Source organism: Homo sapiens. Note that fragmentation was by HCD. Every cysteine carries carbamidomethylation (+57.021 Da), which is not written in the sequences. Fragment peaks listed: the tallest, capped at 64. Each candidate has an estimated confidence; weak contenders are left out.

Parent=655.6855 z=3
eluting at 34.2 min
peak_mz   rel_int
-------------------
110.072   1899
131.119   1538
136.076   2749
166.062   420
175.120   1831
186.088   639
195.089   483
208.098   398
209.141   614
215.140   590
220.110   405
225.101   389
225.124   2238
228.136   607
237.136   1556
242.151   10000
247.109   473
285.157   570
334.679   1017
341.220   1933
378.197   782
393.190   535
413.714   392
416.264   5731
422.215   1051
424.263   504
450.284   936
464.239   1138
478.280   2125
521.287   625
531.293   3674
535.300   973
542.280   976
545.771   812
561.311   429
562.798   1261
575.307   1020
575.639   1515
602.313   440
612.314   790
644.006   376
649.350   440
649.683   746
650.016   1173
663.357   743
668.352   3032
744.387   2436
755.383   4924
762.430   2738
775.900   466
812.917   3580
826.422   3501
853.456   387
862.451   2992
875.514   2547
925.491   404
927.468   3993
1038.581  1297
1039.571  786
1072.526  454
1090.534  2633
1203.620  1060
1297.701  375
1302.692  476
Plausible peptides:
1. IQVHGQVLYTASHDGALR (confidence 0.99)
Formula: C86H137N27O26
Intensity explained: 90%
From protein: WD repeat-containing protein 86 (WDR86, Q86TI4)
Protein positions: 321-338
Protein's organism: Homo sapiens
Neutral mass: 1964.035 Da
Order not shown by the fragments: I1-Q2, G15-L17
Matched peaks:
| m/z | ion |
|---|---|
| 110.072 | immonium H |
| 136.076 | immonium Y |
| 175.120 | y1 |
| 186.088 | internal GQ |
| 195.089 | internal HG |
| 209.141 | internal VH-CO |
| 225.101 | internal SH |
| 225.124 | b2-NH3 |
| 228.136 | internal QV |
| 237.136 | internal VH |
| 242.151 | b2 |
| 285.157 | internal GQV |
| 334.679 | y6^2 |
| 341.220 | b3 |
| 378.197 | y7^2 |
| 413.714 | y8^2 |
| 416.264 | y4 |
| 422.215 | internal QVHG |
| 450.284 | a4 |
| 464.239 | y9^2 |
| 478.280 | b4 |
| 531.293 | y5 |
| 535.300 | b5 |
| 542.280 | y15^3 |
| 545.771 | y10^2 |
| 561.311 | b10-H2O^2 |
| 575.307 | y16^3 |
| 575.639 | y16^3 13C |
| 602.313 | y11^2 |
| 649.350 | b12^2 |
| 649.683 | precursor-H2O^3 |
| 650.016 | precursor-NH3^3 |
| 663.357 | b6 |
| 668.352 | y6 |
| 744.387 | y14^2 |
| 755.383 | y7 |
| 762.430 | b7 |
| 812.917 | y15^2 |
| 826.422 | y8 |
| 862.451 | y16^2 |
| 875.514 | b8 |
| 927.468 | y9 |
| 1038.581 | b9 |
| 1072.526 | y10-H2O |
| 1090.534 | y10 |
| 1203.620 | y11 |
| 1297.701 | b12 |
| 1302.692 | y12 |